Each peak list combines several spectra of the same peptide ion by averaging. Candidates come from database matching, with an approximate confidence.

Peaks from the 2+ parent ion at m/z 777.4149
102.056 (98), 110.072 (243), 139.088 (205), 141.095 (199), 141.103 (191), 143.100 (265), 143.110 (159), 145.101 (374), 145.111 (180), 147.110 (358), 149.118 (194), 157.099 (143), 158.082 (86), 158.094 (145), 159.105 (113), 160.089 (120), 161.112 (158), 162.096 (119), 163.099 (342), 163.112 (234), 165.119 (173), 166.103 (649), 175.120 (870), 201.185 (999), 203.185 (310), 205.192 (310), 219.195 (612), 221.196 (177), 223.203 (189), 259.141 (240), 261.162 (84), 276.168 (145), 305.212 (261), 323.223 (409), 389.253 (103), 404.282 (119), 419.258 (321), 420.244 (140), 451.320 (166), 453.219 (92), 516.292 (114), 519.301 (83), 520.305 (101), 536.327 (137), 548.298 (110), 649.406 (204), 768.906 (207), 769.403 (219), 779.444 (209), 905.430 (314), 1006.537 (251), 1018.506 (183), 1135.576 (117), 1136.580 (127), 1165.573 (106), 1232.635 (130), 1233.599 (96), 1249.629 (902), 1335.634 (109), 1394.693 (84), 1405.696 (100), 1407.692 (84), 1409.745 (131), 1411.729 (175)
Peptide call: (+304.21)-NENNEIFITR (0.99)
Modifications: an iTRAQ 8-plex tag on the N-terminus; Calculated monoisotopic mass: 1552.8152 Da; Intensity explained: 30%; Protein match: 8-oxo-dGTP diphosphatase (mutT, P08337); Protein's organism: Escherichia coli; Residues the ladder does not order: N3-E5
Peak identities:
immonium E	102.056
y_1-NH3	158.094
y_1	175.120
y_2-NH3	259.141
y_2	276.168
tag ion	305.212
y_3	389.253
b_1	419.258
y_4-NH3	519.301
a_2	520.305
y_4	536.327
b_2	548.298
y_5	649.406
prec-NH3^2	768.906
prec-NH3^2 13C	769.403
b_5	905.430
y_8	1006.537
b_6	1018.506
y_9	1135.576
y_9 13C	1136.580
b_7	1165.573

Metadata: Taxon: Escherichia coli. The technique used to fragment the peptides was HCD.